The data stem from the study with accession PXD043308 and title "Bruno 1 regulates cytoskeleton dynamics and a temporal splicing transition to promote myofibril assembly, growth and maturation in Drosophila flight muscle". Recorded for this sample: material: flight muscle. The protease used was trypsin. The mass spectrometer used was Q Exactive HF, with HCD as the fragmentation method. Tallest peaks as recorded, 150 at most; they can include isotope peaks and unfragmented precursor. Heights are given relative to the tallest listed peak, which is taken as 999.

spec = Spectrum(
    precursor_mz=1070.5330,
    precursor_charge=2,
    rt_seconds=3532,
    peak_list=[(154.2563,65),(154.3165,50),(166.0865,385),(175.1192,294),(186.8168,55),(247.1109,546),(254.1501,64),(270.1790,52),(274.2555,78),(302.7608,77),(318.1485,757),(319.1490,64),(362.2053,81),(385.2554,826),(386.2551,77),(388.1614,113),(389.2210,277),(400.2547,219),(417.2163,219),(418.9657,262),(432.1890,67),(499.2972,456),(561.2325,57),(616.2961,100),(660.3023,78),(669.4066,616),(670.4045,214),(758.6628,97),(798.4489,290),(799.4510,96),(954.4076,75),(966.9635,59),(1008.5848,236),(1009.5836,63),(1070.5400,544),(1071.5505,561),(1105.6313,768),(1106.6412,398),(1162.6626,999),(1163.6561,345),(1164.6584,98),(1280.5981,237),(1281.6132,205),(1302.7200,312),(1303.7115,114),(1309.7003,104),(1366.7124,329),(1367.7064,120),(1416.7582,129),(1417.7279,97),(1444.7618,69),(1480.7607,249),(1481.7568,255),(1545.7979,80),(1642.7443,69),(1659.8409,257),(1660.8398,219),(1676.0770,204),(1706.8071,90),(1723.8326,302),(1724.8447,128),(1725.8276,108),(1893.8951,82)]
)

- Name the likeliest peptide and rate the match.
  VM(ox)AVNENGM(ox)GPPLEGLNPIR, 99%

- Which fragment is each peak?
  175.1192 → y1
247.1109 → b2
254.1501 → b3-CH4SO
318.1485 → b3
319.1490 → b3 M+1
385.2554 → y3
386.2551 → y3 M+1
389.2210 → a4
417.2163 → b4
432.1890 → internal-M(ox)AVN
499.2972 → y4
660.3023 → b6
669.4066 → y6
670.4045 → y6 M+1
798.4489 → y7
799.4510 → y7 M+1
1008.5848 → y9
1009.5836 → y9 M+1
1105.6313 → y10
1106.6412 → y10 M+1
1162.6626 → y11
1163.6561 → y11 M+1
1164.6584 → y11 M+2
1302.7200 → y13-CH4SO
1309.7003 → y12
1366.7124 → y13
1367.7064 → y13 M+1
1416.7582 → y14-CH4SO
1480.7607 → y14
1481.7568 → y14 M+1
1545.7979 → y15-CH4SO
1659.8409 → y16-CH4SO
1660.8398 → y16-CH4SO M+1
1706.8071 → y16-NH3
1723.8326 → y16
1724.8447 → y16 M+1